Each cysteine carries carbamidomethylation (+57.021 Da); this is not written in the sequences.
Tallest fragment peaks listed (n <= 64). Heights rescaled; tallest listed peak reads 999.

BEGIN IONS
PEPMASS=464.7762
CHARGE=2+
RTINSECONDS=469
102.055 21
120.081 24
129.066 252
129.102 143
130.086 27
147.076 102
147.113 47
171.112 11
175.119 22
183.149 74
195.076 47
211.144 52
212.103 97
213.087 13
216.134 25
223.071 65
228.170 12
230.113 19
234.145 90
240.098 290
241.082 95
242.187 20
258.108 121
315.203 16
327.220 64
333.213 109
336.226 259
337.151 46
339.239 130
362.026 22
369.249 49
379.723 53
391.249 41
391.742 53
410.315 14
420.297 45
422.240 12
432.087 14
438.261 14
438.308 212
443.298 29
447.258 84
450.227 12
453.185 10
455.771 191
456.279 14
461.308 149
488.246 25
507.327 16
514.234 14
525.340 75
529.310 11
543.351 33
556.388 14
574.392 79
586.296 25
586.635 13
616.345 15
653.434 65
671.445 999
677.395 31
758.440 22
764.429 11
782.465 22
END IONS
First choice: EQPLKVSK, 99%
PTMs: none
Chemical formula: C41H73N11O13
Theoretical neutral mass: 927.5389 Da
Share of listed intensity explained: 75%
Bonds covered: 6 of 7
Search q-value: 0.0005
Protein's organism: Bos taurus
Neutral mass: 927.538 Da
Stretches of unproven order: E1-Q2
Peak identities: [(102.055, "a1+"), (129.102, "y1-H2O+"), (130.086, "y1-NH3+"), (147.113, "y1+"), (183.149, "int PL-CO"), (211.144, "int PL"), (216.134, "y2-H2O+"), (228.170, "int KV"), (230.113, "a2+"), (234.145, "y2+"), (240.098, "b2-H2O+"), (241.082, "b2-NH3+"), (242.187, "int LK"), (258.108, "b2+"), (315.203, "y3-H2O+"), (327.220, "y6-H2O++"), (333.213, "y3+"), (336.226, "y6++"), (337.151, "b3-H2O+"), (339.239, "int PLK"), (391.249, "y7-H2O++"), (391.742, "y7-NH3++"), (438.308, "int PLKV"), (443.298, "y4-H2O+"), (455.771, "prec-H2O++"), (461.308, "y4+"), (525.340, "int PLKVS"), (574.392, "y5+"), (653.434, "y6-H2O+"), (671.445, "y6+"), (677.395, "b6-H2O+"), (764.429, "b7-H2O+")]

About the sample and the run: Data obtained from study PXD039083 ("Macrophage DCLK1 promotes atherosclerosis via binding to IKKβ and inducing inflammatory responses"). Sample organism: Homo sapiens. Digestion enzyme: trypsin. The mass spectrometer used was Q Exactive Plus, with HCD as the fragmentation method.